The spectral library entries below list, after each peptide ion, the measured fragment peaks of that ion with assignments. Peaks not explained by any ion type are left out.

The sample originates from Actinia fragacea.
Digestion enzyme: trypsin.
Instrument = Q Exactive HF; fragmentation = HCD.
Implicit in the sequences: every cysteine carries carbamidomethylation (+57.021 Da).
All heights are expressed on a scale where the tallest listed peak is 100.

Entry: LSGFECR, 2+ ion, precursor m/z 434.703
120.08   26 imm F / 173.13   40 a2 / 175.12   28 y1 / 201.12   16 b2 / 334.14   25 int GFE / 335.15   37 y2 / 464.19   17 y3 / 611.26   14 y4
668.28   81 y5 / 755.31   100 y6
Match confidence: very high, 98%